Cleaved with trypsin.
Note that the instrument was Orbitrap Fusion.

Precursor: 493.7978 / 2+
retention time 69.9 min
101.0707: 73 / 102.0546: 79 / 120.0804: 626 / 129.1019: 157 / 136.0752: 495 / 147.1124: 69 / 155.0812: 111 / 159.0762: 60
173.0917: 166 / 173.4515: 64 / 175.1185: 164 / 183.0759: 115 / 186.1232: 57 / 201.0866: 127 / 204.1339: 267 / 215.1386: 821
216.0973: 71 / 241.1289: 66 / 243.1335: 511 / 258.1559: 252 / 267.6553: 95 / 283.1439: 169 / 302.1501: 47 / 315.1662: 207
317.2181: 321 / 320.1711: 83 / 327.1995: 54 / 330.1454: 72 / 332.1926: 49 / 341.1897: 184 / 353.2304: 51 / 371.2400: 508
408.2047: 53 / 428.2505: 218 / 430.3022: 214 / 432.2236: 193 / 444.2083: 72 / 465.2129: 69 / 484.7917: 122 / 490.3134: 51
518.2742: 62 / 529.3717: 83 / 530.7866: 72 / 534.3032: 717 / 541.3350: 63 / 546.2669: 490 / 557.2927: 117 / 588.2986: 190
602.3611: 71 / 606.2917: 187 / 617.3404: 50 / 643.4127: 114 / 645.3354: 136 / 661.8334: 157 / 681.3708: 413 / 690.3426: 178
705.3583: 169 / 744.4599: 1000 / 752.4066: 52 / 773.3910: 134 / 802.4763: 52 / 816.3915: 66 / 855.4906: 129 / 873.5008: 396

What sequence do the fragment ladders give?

Precursor m/z 493.7978, charge 2+, neutral mass 985.581 Da.

y ladder (C-terminus first), start = water + proton (19.018):
y1 147.1124: +128.0946 = K
y2 204.1339: +57.0215 = G
y3 317.2181: +113.0842 = L/I
y4 430.3022: +113.0841 = L/I
y5 529.3717: +99.0695 = V
y6 643.4127: +114.0410 = N
y7 744.4599: +101.0472 = T
y8 873.5008: +129.0409 = E
What remains between the final y ion and the whole peptide (MH+)? 113.09 = L/I

Here is the b series, read from the N-terminus and starting from a proton (1.007):
b2 243.1335: +242.1262 = possibly E + L/I, or K + N (order not shown)
b? 557.2927: +314.1592 = possibly K + W (order not shown)

Peptide matched to the spectrum: IETNVIIGK, computed mass 985.581 Da. The steps do not tell L from I, so the letters chosen there are not shown by the ladders.

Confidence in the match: firm, 99%
Assignments: 102.0546: imm. E, 129.1019: y1-18, 147.1124: y1, 186.1232: y2-18, 204.1339: y2, 215.1386: a2, 243.1335: b2, 315.1662: int TNV, 317.2181: y3, 327.1995: int NVI, 428.2505: y8-18^2, 430.3022: y4, 444.2083: int ETNV, 484.7917: precursor-18^2, 529.3717: y5, 557.2927: b5, 643.4127: y6, 744.4599: y7, 855.4906: y8-18, 873.5008: y8